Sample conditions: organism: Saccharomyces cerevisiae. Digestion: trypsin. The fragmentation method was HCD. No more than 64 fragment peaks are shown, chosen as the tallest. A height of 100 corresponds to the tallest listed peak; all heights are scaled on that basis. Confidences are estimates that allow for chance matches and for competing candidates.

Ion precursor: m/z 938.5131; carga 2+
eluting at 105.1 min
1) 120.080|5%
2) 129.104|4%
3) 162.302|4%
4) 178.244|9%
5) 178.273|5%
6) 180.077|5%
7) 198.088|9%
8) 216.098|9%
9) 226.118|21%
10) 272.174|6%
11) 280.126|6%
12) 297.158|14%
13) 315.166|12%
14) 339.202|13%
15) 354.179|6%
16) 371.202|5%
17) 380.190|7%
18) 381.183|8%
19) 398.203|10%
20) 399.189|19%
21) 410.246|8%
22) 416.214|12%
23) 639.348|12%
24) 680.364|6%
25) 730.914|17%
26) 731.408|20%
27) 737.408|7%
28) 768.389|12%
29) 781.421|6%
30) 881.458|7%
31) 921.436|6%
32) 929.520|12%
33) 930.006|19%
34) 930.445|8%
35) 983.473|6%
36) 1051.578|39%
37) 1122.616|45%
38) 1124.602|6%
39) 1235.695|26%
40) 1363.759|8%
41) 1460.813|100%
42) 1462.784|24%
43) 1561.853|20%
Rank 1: QSVTPQLALGLETLYSR, firm
Elemental formula: C83H138N22O27; Share of listed intensity explained: 69%; Bond coverage: 9 of 16; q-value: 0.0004; Measured neutral mass: 1875.012 Da; Specificity: one end was not made by the enzyme
Annotation:
  639.348 y5
  768.389 y6
  1051.578 y9
  1122.616 y10
  1235.695 y11
  1363.759 y12
  1460.813 y13
  730.914 y13(2+)
  1561.853 y14
  216.098 b2
  315.166 b3
  416.214 b4
  198.088 b2-18
  297.158 b3-18
  398.203 b4-18
  399.189 b4-17
  930.006 precursor-17(2+)
  226.118 int. PQ
  339.202 int. PQL